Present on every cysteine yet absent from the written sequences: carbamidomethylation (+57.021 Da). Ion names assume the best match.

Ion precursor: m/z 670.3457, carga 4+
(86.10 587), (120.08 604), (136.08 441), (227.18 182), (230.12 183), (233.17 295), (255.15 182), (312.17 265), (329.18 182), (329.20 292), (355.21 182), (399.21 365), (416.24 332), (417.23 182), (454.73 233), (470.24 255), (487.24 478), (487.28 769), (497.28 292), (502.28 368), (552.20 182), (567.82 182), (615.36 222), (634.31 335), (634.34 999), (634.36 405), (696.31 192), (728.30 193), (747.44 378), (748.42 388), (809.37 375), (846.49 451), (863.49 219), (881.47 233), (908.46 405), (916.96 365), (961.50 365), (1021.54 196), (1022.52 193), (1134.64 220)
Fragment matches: 634.34 y6 | 120.08 immonium F | 86.10 immonium L/I | 846.49 y8 | 136.08 immonium Y | 908.46 b8 | 747.44 y7 | 809.37 b7 | 399.21 y4-NH3 | 916.96 b16^2+ | 961.50 y9 | 329.20 y3 | 312.17 y3-NH3 | 470.24 y5-NH3 | 454.73 b8^2+ | 1134.64 b10 | 1021.54 b9 | 696.31 b6 | 227.18 IL internal | 255.15 y2-NH3 | 567.82 b10^2+
Top candidate: HADKEDLVILFADSYDVLFASGPR
How sure: 0.90
Elemental formula: C122H184N30O38
Mass error: +5.6 ppm
Backbone bonds with an ion: 10 of 23
Protein: Procollagen-lysine,2-oxoglutarate 5-dioxygenase 1 (PLOD1, Q02809)
Measured neutral mass: 2677.354 Da
Order not shown by the fragments: H1-D6, F11-Y15, F19-S21, G22-R24

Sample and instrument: Species: Homo sapiens. Digestion was done with trypsin. Source instrument: TripleTOF 5600.